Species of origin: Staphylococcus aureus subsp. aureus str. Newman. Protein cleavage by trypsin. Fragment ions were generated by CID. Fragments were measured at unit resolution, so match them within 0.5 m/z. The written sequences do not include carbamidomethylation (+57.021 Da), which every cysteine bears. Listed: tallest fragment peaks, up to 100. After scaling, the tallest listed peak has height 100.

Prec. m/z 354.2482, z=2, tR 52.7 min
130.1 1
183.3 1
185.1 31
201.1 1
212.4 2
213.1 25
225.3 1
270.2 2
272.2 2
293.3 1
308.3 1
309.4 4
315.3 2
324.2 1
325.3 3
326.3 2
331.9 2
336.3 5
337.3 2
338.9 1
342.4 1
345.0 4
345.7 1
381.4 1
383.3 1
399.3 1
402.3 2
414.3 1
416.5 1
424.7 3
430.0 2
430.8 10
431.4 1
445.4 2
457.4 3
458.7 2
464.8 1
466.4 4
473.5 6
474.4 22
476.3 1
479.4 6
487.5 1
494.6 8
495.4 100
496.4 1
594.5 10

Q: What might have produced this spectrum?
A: IVGLIGK[Label:13C(6)15N(2)]
Chance of being right: 95%

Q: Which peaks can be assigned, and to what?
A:
212.4	y2
325.3	y3
495.4	y5
594.5	y6
213.1	b2
479.4	b5-NH3
185.1	a2

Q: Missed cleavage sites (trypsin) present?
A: None were missed.